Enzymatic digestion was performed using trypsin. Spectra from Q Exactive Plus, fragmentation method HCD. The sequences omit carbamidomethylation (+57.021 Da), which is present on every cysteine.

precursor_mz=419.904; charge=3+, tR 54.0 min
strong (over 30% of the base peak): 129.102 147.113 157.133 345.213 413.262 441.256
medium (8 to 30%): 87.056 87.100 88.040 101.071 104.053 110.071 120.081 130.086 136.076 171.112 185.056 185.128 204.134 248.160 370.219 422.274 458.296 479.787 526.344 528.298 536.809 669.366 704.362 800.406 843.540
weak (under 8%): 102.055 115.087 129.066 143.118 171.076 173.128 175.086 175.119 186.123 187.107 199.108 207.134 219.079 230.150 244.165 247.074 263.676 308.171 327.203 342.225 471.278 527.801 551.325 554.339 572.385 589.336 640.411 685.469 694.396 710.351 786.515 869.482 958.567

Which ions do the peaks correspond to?
104.053 immonium M
129.102 y1-18
130.086 y1-17
147.113 y1
230.150 y2-18
248.160 y2
327.203 y3-18
342.225 a4
345.213 y3
370.219 b4
413.262 a5
441.256 b5
458.296 y4
526.344 a6
554.339 b6
589.336 y5
669.366 b7
704.362 y6
800.406 b8

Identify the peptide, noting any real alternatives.
ARAAALN[+0.9840]MIPTK
P(correct): 0.99

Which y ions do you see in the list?
y1, y2, y3, y4, y5 and y6.

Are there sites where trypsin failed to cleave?
The enzyme failed to cut after R2, giving a count of 1.